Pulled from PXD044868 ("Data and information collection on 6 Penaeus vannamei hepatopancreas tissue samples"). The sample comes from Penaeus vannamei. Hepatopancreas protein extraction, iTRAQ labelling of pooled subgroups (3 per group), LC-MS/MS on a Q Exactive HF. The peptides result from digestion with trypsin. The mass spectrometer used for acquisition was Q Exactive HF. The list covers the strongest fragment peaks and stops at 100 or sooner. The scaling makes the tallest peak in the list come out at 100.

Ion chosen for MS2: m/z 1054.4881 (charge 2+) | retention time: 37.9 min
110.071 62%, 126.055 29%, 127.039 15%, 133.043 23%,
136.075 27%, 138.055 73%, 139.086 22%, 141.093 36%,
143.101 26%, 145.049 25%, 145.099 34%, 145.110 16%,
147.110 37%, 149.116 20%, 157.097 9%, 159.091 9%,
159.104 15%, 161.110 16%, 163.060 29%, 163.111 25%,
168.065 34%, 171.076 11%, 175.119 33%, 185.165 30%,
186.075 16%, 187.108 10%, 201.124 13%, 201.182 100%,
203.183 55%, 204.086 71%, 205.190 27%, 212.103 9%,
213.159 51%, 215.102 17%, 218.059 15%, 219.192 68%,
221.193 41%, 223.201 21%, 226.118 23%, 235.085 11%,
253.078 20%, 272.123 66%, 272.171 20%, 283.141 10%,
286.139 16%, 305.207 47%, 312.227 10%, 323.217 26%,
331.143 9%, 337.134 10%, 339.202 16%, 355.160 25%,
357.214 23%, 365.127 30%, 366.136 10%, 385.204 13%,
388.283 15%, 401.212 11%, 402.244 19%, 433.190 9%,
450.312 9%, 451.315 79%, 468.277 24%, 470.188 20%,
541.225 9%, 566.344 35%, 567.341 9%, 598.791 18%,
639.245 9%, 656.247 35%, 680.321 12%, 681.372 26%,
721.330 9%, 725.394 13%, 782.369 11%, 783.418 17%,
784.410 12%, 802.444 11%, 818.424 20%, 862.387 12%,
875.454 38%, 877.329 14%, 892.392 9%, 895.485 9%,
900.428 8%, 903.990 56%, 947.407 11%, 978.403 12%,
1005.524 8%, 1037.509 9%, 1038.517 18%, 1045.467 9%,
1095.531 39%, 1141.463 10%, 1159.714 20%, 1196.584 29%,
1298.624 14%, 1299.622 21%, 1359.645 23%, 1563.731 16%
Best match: VDGLC[+57.0215]GFYTGYGHDDK[+304.2054]
Probability: 0.99
Matched intensity: 29%
Cleavages seen: 13 of 15
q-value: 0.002
Protein match: Putative hemocytin (C7M84_019118, A0A3R7P7D5)
Position in protein: 2354-2369
Organism: Penaeus vannamei
Precursor neutral mass: 2106.962 Da
Stretches of unproven order: V1-D2, G6-F7
Fragment ions:
mz,ion
110.071,imm(H)
133.043,imm(C(cam))
136.075,imm(Y)
187.108,a2+
215.102,b2+
272.123,b3+
286.139,int DGL
331.143,int GLC[+57.0215]
357.214,a4+
365.127,int C[+57.0215]GF
385.204,b4+
451.315,y1+
566.344,y2+
598.791,y8++
680.321,y9++
681.372,y3+
782.369,y11++
818.424,y4+
862.387,y12++
875.454,y5+
1038.517,y6+
1045.467,prec-H2O++
1095.531,y7+
1196.584,y8+
1359.645,y9+
1563.731,y11+